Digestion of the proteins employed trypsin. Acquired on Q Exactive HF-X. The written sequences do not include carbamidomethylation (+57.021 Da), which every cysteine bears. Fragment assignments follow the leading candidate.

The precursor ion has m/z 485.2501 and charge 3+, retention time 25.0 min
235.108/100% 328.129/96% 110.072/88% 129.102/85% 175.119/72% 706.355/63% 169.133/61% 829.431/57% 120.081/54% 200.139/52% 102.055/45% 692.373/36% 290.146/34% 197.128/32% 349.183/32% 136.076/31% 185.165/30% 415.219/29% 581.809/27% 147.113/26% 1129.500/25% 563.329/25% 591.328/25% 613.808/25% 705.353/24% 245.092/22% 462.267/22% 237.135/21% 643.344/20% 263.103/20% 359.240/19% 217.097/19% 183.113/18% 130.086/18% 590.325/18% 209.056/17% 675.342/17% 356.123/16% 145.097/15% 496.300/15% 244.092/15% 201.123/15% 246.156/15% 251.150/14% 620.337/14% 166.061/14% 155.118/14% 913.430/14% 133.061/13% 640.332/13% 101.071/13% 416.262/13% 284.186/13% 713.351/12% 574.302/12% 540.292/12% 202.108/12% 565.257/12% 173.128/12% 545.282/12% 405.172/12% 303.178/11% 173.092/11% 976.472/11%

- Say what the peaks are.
  101.071 = immonium Q; 102.055 = immonium E; 110.072 = immonium H; 120.081 = immonium F; 175.119 = y1; 200.139 = a2; 303.178 = y2; 415.219 = y6^2; 416.262 = y3; 540.292 = y8^2; 563.329 = y4; 581.809 = y9-64^2; 613.808 = y9^2; 675.342 = y5-17; 692.373 = y5; 829.431 = y6

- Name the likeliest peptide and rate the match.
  {"NLM(+15.99)LHHEFLQR": "99%"}

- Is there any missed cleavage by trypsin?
  None.